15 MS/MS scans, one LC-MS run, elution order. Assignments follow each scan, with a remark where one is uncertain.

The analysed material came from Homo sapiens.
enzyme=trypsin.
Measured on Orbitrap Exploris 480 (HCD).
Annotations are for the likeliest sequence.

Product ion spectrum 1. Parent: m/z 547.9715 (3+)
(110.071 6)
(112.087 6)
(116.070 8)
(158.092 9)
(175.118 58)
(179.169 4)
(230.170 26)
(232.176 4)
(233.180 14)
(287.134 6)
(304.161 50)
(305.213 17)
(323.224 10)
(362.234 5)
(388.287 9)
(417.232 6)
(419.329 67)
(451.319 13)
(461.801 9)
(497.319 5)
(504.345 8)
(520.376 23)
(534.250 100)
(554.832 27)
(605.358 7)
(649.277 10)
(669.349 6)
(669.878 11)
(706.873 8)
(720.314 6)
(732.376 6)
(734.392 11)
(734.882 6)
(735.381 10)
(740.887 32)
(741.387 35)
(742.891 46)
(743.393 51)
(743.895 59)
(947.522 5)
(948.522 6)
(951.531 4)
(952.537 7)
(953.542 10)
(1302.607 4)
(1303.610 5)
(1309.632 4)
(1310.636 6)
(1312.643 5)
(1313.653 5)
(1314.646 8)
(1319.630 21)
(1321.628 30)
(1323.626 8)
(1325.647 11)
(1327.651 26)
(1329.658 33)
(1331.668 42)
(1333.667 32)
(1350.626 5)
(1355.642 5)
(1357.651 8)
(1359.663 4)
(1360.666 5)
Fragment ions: 175.118 y1 +R; 304.161 y2 +E; 534.250 y4 +TE; 649.277 y5 +N[Deamidated]; 720.314 y6 +A; 362.234 b1 +[TMTpro]-G; 461.801 b3++ +K[TMTpro]Q; 497.319 b4++ +A; 554.832 b5++ +N[Deamidated]; 605.358 b6++ +T; 669.878 b7++ +E; 734.392 b8++ +E; 158.092 y1-NH3; 287.134 y2-NH3; 112.087 Imm-R-NH3; 305.213 intact tag
Top hit: [TMTpro]-GK[TMTpro]QAN[Deamidated]TEER (0.99)
Calculated mass: 1640.8979 Da; Stretches of unproven order: K2-Q3

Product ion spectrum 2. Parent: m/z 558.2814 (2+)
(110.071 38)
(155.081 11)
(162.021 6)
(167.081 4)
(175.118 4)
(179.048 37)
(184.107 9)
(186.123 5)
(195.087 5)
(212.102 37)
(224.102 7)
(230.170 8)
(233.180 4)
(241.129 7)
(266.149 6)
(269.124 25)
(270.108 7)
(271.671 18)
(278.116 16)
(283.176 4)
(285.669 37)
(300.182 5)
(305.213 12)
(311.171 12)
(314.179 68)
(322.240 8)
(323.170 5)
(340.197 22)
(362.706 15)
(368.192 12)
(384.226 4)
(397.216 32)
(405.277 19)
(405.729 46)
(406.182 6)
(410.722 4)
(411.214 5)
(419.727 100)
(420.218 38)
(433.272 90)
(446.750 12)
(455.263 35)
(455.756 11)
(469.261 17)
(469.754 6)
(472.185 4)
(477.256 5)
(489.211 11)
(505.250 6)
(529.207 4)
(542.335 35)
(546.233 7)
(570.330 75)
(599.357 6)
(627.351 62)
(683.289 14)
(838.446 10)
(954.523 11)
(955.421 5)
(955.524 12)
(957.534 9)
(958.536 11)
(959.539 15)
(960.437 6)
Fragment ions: 179.048 y1 +C[Carbamidomethyl]; 278.116 y2 +V; 489.211 y4 +PN; 546.233 y5 +G; 683.289 y6 +H; 433.272 b1 +[TMTpro]-Q; 570.330 b2 +H; 627.351 b3 +G; 362.706 b4++ +P; 838.446 b5 +N; 419.727 b5++; 469.261 b6++ +V; 472.185 y4-NH3; 529.207 y5-NH3; 410.722 b5-H2O++; 411.214 b5-NH3++; 405.277 a1; 542.335 a2; 599.357 a3; 155.081 internal GP; 184.107 internal PN-CO; 195.087 internal HG; 212.102 internal PN; 269.124 internal GPN; 311.171 internal PNV; 368.192 internal GPNV; 406.182 internal HGPN; 110.071 Imm-H; 305.213 intact tag
Top hit: [TMTpro]-QHGPNVC[Carbamidomethyl] (0.98)
Calculated mass: 1114.5514 Da; Stretches of unproven order: none

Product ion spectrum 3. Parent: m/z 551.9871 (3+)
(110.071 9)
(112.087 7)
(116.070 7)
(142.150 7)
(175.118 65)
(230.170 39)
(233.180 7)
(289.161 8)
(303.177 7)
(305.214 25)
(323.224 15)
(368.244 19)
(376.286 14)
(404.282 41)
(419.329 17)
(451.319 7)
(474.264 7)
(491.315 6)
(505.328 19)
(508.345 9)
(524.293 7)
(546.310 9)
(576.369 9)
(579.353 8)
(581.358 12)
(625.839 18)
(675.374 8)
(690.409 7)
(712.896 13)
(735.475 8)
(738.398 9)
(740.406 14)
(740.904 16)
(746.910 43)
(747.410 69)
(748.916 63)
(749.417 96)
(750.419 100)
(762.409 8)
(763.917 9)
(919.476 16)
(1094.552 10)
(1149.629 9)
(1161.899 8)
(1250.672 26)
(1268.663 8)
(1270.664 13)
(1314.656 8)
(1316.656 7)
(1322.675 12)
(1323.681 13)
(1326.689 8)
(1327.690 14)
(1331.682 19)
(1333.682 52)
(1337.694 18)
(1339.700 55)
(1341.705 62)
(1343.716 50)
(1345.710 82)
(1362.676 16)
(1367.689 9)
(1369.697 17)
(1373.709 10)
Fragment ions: none
Top hit: unassigned

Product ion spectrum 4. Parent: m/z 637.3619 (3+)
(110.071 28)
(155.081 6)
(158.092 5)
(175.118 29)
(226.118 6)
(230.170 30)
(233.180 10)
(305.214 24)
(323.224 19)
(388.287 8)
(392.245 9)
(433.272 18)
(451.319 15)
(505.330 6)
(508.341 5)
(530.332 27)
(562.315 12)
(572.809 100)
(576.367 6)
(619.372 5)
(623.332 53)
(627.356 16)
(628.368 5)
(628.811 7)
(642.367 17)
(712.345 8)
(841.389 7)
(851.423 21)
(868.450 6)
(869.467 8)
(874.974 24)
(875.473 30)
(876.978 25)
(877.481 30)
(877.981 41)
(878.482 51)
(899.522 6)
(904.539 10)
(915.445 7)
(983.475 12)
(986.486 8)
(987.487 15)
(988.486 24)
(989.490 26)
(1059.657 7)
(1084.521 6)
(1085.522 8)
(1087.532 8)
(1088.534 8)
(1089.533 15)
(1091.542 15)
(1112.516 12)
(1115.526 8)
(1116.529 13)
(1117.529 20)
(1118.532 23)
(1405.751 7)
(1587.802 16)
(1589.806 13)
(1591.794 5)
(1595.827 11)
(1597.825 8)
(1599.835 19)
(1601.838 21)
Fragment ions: 175.118 y1 +R; 627.356 y5; 1059.657 y6 +K[TMTpro]; 530.332 y6++; 1405.751 y9 +AC[Carbamidomethyl]D; 392.245 b1 +[TMTpro]-S; 505.330 b2 +I; 576.367 b3 +A; 851.423 b5 +C[Carbamidomethyl]D; 642.367 b6++ +K[TMTpro]; 158.092 y1-NH3; 305.214 intact tag
Top hit: [TMTpro]-SIAC[Carbamidomethyl]DK[TMTpro]PQQVR (0.85); alternatively something else (0.15)
Calculated mass: 1909.0701 Da; Stretches of unproven order: C4-D5, P7-V10

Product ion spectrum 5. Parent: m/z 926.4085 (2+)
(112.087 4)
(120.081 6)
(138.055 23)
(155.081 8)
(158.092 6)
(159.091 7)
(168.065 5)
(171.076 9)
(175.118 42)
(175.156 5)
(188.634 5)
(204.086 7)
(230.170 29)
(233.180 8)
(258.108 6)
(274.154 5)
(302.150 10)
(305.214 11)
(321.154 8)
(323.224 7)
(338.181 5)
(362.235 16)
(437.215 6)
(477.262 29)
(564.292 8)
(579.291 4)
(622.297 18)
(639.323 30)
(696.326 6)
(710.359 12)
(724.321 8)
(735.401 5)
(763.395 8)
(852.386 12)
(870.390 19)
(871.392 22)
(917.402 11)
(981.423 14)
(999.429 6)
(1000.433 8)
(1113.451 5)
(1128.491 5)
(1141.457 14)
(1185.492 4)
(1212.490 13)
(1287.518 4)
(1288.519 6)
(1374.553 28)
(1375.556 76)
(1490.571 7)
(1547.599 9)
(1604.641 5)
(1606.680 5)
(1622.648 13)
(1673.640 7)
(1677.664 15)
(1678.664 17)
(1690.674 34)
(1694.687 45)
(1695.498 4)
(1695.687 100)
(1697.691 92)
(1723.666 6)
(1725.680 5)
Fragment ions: 175.118 y1 +R; 338.181 y2 +Y; 639.323 y5 +PGF; 710.359 y6 +A; 870.390 y7 +C[Carbamidomethyl]; 999.429 y8 +E; 1287.518 y10 +C[Carbamidomethyl]Q; 1374.553 y11 +S; 362.235 b1 +[TMTpro]-G; 477.262 b2 +D; 564.292 b3 +S; 724.321 b4 +C[Carbamidomethyl]; 852.386 b5 +Q; 981.423 b6 +E; 1141.457 b7 +C[Carbamidomethyl]; 1212.490 b8 +A; 158.092 y1-NH3; 321.154 y2-NH3; 622.297 y5-NH3; 696.326 a4; 917.402 precursor-NH3++; 302.150 internal PGF; 112.087 Imm-R-NH3; 120.081 Imm-F; 305.214 intact tag; 871.392 y7 isotope; 1000.433 y8 isotope; 1288.519 y10 isotope; 1375.556 y11 isotope
Top hit: [TMTpro]-GDSC[Carbamidomethyl]QEC[Carbamidomethyl]APGFYR as its M+1 isotope (0.99)
Calculated mass: 1849.8048 Da; Stretches of unproven order: P9-F11

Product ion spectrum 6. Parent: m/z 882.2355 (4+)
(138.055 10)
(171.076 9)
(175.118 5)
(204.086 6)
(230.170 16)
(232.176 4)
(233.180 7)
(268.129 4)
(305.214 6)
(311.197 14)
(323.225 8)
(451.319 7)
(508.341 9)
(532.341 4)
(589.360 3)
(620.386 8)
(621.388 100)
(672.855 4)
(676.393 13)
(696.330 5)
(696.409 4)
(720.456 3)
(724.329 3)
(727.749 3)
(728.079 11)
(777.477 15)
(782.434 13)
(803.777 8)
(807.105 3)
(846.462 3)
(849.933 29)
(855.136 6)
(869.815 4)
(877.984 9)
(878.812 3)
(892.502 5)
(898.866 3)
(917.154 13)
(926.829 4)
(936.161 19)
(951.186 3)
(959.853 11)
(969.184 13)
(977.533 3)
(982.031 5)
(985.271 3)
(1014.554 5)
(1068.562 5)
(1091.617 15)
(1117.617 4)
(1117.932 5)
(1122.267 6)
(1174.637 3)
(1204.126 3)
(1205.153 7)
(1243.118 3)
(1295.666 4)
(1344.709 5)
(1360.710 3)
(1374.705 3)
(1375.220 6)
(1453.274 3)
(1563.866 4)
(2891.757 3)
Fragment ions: 451.319 y1 +K[TMTpro]; 508.341 y2 +G; 621.388 y3 +P[Oxidation]; 311.197 y3++; 720.456 y4 +V; 777.477 y5 +G; 892.502 y6 +D; 1117.617 y9 +PGA; 1174.637 y10 +G; 1344.709 y12 +P[Oxidation]G; 672.855 y12++; 982.031 y15++ +K[TMTpro]GE; 532.341 b3 +[TMTpro]-GGL; 589.360 b4 +G; 676.393 b5 +S; 846.462 b7 +P[Oxidation]G; 696.409 b9++ +P[Oxidation]K[TMTpro]; 1563.866 b11 +GD; 782.434 b11++; 1091.617 b14++ +K[TMTpro]GE; 728.079 b14+++; 1205.153 b17++ +P[Oxidation]GG; 803.777 b17+++; 855.136 b19+++ +PG; 878.812 b20+++ +A; 1375.220 b21++ +D; 917.154 b21+++; 936.161 b22+++ +G; 1453.274 b23++ +V; 969.184 b23+++; 877.984 precursor-NH3++++; 171.076 internal P[Oxidation]G; 305.214 intact tag
Top hit: [TMTpro]-GGLGSP[Oxidation]GP[Oxidation]K[TMTpro]GDK[TMTpro]GEP[Oxidation]GGPGADGVP[Oxidation]GK[TMTpro] (0.75); alternatively something else (0.25)

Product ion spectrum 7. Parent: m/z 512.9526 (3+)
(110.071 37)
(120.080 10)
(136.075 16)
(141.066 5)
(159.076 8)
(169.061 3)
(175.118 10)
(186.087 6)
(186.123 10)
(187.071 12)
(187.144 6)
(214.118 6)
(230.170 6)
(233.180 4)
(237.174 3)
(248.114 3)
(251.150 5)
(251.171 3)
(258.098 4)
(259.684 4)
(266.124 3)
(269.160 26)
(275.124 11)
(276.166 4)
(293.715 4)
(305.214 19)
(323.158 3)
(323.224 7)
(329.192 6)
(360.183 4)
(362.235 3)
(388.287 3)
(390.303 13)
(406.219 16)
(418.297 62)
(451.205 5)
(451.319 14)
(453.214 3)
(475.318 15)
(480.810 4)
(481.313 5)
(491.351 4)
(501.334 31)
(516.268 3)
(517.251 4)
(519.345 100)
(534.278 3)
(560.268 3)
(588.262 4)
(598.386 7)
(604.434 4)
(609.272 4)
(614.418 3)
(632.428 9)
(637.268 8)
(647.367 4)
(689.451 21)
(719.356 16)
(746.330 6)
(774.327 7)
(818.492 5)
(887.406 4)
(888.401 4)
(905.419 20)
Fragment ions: 269.160 y2 +HL; 406.219 y3 +H; 534.278 y4 +Q; 719.356 y6 +GQ; 360.183 y6++; 905.419 y8 +GE; 453.214 y8++; 418.297 b1 +[TMTpro]-L; 519.345 b2 +T; 632.428 b3 +I; 689.451 b4 +G; 818.492 b5 +E; 251.150 y2-H2O; 516.268 y4-H2O; 517.251 y4-NH3; 323.158 y5-NH3++; 887.406 y8-H2O; 888.401 y8-NH3; 501.334 b2-H2O; 614.418 b3-H2O; 390.303 a1; 491.351 a2; 604.434 a3; 159.076 internal GE-CO; 169.061 internal GE-H2O; 186.087 internal GQ; 187.071 internal GE; 266.124 internal QH; 275.124 internal HH; 451.205 internal GQQH; 110.071 Imm-H; 305.214 intact tag
Top hit: [TMTpro]-LTIGEGQQHHL (0.99)
Calculated mass: 1535.8381 Da; Stretches of unproven order: G6-Q7, H10-L11

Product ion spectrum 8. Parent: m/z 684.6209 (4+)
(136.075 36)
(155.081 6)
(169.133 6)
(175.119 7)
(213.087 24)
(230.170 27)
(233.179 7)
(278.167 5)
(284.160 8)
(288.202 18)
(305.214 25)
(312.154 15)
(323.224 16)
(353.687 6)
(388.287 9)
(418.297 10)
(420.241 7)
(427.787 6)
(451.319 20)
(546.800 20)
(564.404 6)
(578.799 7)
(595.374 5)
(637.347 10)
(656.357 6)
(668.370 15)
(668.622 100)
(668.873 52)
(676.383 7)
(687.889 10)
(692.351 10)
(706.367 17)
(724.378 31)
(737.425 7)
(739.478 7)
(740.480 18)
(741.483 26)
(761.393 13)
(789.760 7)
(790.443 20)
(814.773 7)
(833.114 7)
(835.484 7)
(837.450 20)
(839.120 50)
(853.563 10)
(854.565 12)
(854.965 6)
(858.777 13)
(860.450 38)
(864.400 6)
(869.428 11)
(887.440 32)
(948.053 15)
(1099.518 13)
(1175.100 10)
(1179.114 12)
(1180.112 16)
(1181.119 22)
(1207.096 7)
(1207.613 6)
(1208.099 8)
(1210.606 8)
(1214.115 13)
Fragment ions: 451.319 y1 +K[TMTpro]; 578.799 y7++; 418.297 b1 +[TMTpro]-L; 676.383 b3 +EE; 790.443 b9++; 854.965 b10++ +E; 546.800 y7-CH4SO++; 1207.613 y8-CH4SO; 668.622 precursor-CH4SO++++; 305.214 intact tag; 668.873 precursor-CH4SO++++ isotope
Top hit: [TMTpro]-LEEAE[Methyl]K[TMTpro]AADESERGM[Oxidation]K[TMTpro] (0.20); alternatively [TMTpro]-LEEAEK[TMTpro]AAD[Methyl]ESERGM[Oxidation]K[TMTpro] (0.15); alternatively something else (0.65)

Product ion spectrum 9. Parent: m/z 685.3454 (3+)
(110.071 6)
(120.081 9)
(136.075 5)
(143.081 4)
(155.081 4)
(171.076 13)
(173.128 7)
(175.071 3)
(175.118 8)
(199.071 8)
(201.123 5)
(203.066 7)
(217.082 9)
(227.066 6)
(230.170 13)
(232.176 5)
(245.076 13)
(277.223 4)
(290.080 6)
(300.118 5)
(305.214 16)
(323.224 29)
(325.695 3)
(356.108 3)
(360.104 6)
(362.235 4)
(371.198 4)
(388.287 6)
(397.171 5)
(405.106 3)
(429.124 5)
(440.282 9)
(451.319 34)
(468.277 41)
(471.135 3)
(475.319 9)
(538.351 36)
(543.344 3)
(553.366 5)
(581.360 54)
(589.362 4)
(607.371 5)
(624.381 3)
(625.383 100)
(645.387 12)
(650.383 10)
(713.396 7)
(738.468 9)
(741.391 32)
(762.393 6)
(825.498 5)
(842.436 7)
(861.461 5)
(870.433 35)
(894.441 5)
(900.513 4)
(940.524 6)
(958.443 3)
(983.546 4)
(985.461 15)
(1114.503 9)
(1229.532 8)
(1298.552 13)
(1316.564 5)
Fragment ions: 451.319 y1 +K[TMTpro]; 538.351 y2 +S; 625.383 y3 +S; 738.468 y4 +I; 825.498 y5 +S; 940.524 y6 +D; 468.277 b1 +[TMTpro]-Y; 581.360 b2 +I; 741.391 b3 +C[Carbamidomethyl]; 870.433 b4 +E; 985.461 b5 +N[Deamidated]; 1114.503 b6 +Q[Deamidated]; 1229.532 b7 +D; 1316.564 b8 +S; 607.371 y3-H2O; 1298.552 b8-H2O; 440.282 a1; 553.366 a2; 713.396 a3; 842.436 a4; 173.128 internal SI-CO; 175.071 internal SS; 201.123 internal SI; 203.066 internal DS; 217.082 internal EN[Deamidated]-CO; 227.066 internal EN[Deamidated]-H2O; 245.076 internal EN[Deamidated]; 290.080 internal C[Carbamidomethyl]E; 360.104 internal N[Deamidated]Q[Deamidated]D; 405.106 internal C[Carbamidomethyl]EN[Deamidated]; 136.075 Imm-Y; 305.214 intact tag
Top hit: [TMTpro]-YIC[Carbamidomethyl]EN[Deamidated]Q[Deamidated]DSISSK[TMTpro] (0.99)
Calculated mass: 2053.0171 Da; Stretches of unproven order: none

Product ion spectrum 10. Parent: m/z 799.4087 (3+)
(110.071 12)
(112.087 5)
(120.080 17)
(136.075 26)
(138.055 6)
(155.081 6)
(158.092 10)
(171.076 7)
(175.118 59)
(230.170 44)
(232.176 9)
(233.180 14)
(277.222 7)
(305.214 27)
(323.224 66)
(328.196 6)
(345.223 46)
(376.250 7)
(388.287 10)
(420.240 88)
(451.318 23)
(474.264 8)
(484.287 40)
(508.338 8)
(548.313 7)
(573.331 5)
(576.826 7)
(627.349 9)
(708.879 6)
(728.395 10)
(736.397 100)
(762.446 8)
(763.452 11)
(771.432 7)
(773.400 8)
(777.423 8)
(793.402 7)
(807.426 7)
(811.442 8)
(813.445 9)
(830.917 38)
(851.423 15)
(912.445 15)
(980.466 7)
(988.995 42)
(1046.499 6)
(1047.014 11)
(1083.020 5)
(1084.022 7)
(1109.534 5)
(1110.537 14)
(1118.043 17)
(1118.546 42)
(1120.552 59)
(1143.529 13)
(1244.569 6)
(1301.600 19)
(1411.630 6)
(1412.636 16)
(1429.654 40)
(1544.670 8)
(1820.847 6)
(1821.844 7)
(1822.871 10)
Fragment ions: 175.118 y1 +R; 345.223 y3 +GL; 474.264 y4 +E; 573.331 y5 +V; 736.397 y6 +Y; 851.423 y7 +D; 980.466 y8 +E; 1143.529 y9 +Y; 1244.569 y10 +T; 1301.600 y11 +G; 1429.654 y12 +Q; 1544.670 y13 +D; 988.995 y14++ +K[TMTpro]; 420.240 b1 +[TMTpro]-N[Deamidated]; 484.287 b3++ +K[TMTpro]D; 548.313 b4++ +Q; 576.826 b5++ +G; 627.349 b6++ +T; 708.879 b7++ +Y; 773.400 b8++ +E; 830.917 b9++ +D; 912.445 b10++ +Y; 158.092 y1-NH3; 328.196 y3-NH3; 1411.630 y12-H2O; 1412.636 y12-NH3; 1046.499 b13-NH3++; 793.402 precursor-H2O+++; 112.087 Imm-R-NH3; 136.075 Imm-Y; 305.214 intact tag
Top hit: [TMTpro]-N[Deamidated]K[TMTpro]DQGTYEDYVEGLR (0.99)
Calculated mass: 2395.2153 Da; Stretches of unproven order: G13-L14

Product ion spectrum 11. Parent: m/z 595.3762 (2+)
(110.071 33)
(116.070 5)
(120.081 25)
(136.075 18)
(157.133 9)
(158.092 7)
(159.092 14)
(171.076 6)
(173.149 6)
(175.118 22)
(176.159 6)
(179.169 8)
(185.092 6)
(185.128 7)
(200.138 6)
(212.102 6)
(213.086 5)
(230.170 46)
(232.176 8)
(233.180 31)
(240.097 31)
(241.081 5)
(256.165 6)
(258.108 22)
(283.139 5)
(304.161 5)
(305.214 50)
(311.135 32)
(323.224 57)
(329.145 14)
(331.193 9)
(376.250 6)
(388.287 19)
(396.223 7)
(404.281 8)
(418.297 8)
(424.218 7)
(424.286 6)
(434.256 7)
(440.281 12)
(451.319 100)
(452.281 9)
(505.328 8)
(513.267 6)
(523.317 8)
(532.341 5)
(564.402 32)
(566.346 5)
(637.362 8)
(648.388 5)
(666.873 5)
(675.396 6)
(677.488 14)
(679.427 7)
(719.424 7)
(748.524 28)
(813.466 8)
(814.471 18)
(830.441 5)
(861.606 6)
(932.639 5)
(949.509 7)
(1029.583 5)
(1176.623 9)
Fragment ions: 451.319 y1 +K[TMTpro]; 564.402 y2 +L; 677.488 y3 +L; 748.524 y4 +A; 861.606 y5 +I; 932.639 y6 +A; 258.108 b2 +EQ; 329.145 b3 +A; 513.267 b5 +IA; 240.097 b2-H2O; 241.081 b2-NH3; 311.135 b3-H2O; 424.218 b4-H2O; 256.165 internal AIA; 305.214 intact tag
Top hit: EQAIALLK[TMTpro] (0.99)
Calculated mass: 1188.7403 Da; Stretches of unproven order: E1-Q2

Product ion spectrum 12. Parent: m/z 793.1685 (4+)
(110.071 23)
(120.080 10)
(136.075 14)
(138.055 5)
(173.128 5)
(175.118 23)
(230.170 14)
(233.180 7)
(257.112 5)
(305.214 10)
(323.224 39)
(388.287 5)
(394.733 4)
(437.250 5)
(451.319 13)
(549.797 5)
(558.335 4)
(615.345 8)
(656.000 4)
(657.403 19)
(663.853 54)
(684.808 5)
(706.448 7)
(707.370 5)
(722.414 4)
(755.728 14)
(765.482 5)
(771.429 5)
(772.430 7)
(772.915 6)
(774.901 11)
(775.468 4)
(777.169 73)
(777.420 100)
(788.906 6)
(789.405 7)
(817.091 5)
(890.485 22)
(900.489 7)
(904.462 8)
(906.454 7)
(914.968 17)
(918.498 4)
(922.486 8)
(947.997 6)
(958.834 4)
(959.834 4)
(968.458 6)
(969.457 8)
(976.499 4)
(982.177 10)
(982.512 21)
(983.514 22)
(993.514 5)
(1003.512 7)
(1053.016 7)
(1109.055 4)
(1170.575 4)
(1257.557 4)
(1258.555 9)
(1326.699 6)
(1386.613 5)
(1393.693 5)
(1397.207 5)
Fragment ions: 175.118 y1 +R; 558.335 y5; 657.403 y6 +V; 772.430 y7 +D; 900.489 y8 +Q; 922.486 y13++; 394.733 b4++; 549.797 b6++ +FY; 1326.699 b8 +LN[Deamidated]; 663.853 b8++; 707.370 b9++ +S; 788.906 b10++ +Y; 904.462 b17+++; 890.485 y13-CH4SO++; 771.429 b4-NH3; 918.498 b5-NH3; 777.169 precursor-CH4SO++++; 120.080 Imm-F; 136.075 Imm-Y; 305.214 intact tag; 777.420 precursor-CH4SO++++ isotope; 789.405 b10++ isotope
Top hit: [TMTpro]-TRPEFYLN[Deamidated]SYM[Oxidation]NK[TMTpro]QDVVNAVR (0.98)
Calculated mass: 3168.6523 Da; Stretches of unproven order: T1-E4, F5-Y6, L7-N8, M11-K13, N18-V20

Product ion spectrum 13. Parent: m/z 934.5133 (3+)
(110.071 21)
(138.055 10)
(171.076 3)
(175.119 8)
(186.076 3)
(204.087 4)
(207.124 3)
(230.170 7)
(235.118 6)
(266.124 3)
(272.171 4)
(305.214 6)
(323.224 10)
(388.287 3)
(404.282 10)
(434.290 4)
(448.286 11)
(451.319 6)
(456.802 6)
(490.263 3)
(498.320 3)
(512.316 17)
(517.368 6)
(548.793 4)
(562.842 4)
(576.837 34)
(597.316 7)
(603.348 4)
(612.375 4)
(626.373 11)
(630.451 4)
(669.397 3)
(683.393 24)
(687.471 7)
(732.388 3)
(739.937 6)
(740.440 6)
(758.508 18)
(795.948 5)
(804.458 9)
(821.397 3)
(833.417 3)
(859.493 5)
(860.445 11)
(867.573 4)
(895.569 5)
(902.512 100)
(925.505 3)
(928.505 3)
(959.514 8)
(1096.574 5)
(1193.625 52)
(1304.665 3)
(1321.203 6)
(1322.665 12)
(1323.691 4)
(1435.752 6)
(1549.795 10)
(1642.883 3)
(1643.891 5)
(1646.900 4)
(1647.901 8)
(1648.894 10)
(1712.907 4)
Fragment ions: 175.119 y1 +R; 490.263 y4 +EVS; 603.348 y5 +I; 732.388 y6 +E; 860.445 y7 +Q; 959.514 y8 +V; 1096.574 y9 +H; 548.793 y9++; 1193.625 y10 +P; 597.316 y10++; 1322.665 y11 +E; 1435.752 y12 +L; 1549.795 y13 +N; 404.282 b1 +[TMTpro]-V; 517.368 b2 +I; 630.451 b3 +L; 687.471 b4 +G; 758.508 b5 +A; 895.569 b6 +H; 448.286 b6++; 512.316 b7++ +Q; 576.837 b8++ +E; 626.373 b9++ +V; 683.393 b10++ +N; 739.937 b11++ +L; 804.458 b12++ +E; 1304.665 y11-H2O; 795.948 b12-NH3++; 867.573 a6; 928.505 precursor-NH3+++; 207.124 internal PH-CO; 235.118 internal PH; 266.124 internal HQ; 110.071 Imm-H; 305.214 intact tag; 740.440 b11++ isotope
Top hit: [TMTpro]-VILGAHQEVNLEPHVQEIEVSR as its M+1 isotope (0.99)
Calculated mass: 2799.5204 Da; Stretches of unproven order: E19-S21

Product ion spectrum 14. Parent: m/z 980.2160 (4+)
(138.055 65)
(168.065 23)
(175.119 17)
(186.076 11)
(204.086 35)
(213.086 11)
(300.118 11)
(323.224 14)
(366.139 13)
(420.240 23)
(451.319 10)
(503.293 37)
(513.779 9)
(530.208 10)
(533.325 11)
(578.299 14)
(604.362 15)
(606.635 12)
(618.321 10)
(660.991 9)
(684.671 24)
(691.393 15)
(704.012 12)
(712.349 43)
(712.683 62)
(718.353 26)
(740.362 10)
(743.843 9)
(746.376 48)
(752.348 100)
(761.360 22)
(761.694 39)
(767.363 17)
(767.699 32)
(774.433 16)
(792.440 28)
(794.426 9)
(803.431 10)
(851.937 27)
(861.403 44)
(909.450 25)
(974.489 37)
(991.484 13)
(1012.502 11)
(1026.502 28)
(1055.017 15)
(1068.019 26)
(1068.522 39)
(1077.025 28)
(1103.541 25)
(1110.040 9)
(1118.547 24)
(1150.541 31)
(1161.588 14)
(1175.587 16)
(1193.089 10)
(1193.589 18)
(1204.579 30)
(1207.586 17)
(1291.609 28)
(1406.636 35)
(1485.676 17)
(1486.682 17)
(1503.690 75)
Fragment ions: 175.119 y1 +R; 503.293 y4 +TIN; 618.321 y5 +D; 746.376 y6 +Q; 861.403 y7 +D; 974.489 y8 +I; 1103.541 y9 +E; 1204.579 y10 +T; 1291.609 y11 +S; 1406.636 y12 +D; 1503.690 y13 +P; 752.348 y13++; 420.240 b1 +[TMTpro]-D; 533.325 b2 +I; 604.362 b3 +A; 691.393 b4 +S; 792.440 b5 +T; 513.779 b7++ +PH; 578.299 b8++ +E; 794.426 b11++ +LYR; 851.937 b12++ +N[Deamidated]; 909.450 b13++ +D; 606.635 b13+++; 660.991 b14+++ +Y; 1026.502 b15++ +A; 684.671 b15+++; 1077.025 b16++ +T; 718.353 b16+++; 1150.541 b17++ +M[Oxidation]; 767.363 b17+++; 1485.676 y13-H2O; 774.433 b5-H2O; 1068.019 b16-H2O++; 213.086 internal PD; 300.118 internal PDS; 530.208 internal PDSTE; 767.699 b17+++ isotope; 1068.522 b16-H2O++ isotope; 1486.682 y13-H2O isotope
Top hit: [TMTpro]-DIASTPHELYRN[Deamidated]DYATM[Oxidation]LPDSTEIDQDTINR as its M+2 isotope (0.90)
Calculated mass: 3914.8441 Da; Stretches of unproven order: P6-H7, L9-R11, T28-N30

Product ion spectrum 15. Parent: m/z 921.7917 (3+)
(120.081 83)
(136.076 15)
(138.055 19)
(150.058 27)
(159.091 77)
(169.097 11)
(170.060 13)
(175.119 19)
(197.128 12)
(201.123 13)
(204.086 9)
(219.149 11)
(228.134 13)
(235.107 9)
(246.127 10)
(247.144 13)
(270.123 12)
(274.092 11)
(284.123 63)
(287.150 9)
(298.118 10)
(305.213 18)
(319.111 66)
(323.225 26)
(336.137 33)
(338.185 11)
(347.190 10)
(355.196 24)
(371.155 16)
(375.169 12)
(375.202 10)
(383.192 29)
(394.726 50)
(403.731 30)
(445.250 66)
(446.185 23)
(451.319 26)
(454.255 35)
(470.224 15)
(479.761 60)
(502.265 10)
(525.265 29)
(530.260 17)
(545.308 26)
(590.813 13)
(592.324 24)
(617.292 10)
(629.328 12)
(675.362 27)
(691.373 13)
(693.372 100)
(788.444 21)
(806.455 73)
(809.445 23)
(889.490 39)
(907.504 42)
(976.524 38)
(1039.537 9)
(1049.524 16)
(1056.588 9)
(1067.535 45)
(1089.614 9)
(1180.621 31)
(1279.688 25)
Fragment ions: 150.058 y1 +M; 336.137 y2 +W; 592.324 b3 +[TMTpro]-ESA; 693.372 b4 +T; 806.455 b5 +I; 907.504 b6 +T; 1067.535 b7 +C[Carbamidomethyl]; 1180.621 b8 +L; 1279.688 b9 +V; 446.185 y3-H2O; 675.362 b4-H2O; 788.444 b5-H2O; 889.490 b6-H2O; 1049.524 b7-H2O; 1039.537 a7; 284.123 internal PAD; 371.155 internal SPAD; 375.169 internal ITC[Carbamidomethyl]; 375.202 internal FVQ; 383.192 internal PADV; 530.260 internal PADVF; 629.328 internal PADVFV; 120.081 Imm-F; 159.091 Imm-W; 305.213 intact tag
Top hit: [TMTpro]-ESATITC[Carbamidomethyl]LVTGFSPADVFVQWM (0.90)
Calculated mass: 2762.3620 Da; Stretches of unproven order: E1-A3, T10-Q20